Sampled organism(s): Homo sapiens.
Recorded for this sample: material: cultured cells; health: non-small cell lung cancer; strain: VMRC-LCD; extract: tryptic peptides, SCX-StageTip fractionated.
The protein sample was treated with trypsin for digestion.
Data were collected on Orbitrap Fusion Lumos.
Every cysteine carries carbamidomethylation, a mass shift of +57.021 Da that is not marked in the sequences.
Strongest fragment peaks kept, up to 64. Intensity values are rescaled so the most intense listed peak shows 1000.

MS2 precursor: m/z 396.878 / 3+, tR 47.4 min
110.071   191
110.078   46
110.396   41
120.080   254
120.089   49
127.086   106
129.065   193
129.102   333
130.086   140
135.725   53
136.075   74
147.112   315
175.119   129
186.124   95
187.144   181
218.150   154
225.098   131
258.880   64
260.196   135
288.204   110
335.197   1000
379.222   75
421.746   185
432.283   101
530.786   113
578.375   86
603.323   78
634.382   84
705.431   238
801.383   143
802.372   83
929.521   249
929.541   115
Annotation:
147.112	y1 +K
260.196	y2 +I
634.382	y5 +LNF
705.431	y6 +A
421.746	y7²⁺ +H
929.521	y8 +S
530.786	y9²⁺ +M
129.065	b2 +GA
129.102	y1-H2O
130.086	y1-NH3
110.071	H immonium
120.080	F immonium
Ranked matches:
#1 GAMSHALNFIK (0.99)
Calculated monoisotopic mass: 1187.6121 Da
Intensity explained: 45%
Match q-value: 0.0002
Protein's organism: Homo sapiens
Precursor neutral mass: 1187.612 Da